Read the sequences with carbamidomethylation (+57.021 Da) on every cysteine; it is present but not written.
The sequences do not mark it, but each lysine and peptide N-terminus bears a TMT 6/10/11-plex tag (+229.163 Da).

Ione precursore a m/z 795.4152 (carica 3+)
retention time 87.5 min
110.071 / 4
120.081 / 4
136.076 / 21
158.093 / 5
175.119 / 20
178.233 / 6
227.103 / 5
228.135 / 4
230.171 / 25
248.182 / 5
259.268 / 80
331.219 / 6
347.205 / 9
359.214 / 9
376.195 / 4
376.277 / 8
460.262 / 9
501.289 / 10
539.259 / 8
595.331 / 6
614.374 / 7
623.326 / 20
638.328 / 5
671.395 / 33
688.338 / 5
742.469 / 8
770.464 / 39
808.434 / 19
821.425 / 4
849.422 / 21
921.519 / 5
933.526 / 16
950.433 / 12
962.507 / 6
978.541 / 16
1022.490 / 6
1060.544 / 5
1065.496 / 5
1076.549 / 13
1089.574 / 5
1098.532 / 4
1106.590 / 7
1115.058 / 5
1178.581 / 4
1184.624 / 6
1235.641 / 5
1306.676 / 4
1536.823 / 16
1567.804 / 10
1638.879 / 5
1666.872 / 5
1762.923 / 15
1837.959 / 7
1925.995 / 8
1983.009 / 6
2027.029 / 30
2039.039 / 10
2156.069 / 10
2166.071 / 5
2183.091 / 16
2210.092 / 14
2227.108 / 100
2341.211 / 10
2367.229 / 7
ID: no peptide assigned

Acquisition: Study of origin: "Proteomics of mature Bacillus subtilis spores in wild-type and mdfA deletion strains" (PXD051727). Organism of origin: Bacillus subtilis PY79. Recorded for this sample: strain: PY79; material: mature spores; extract: high pH reversed-phase peptide fraction; fraction: 3. Protease used: trypsin. Which instrument? Orbitrap Fusion.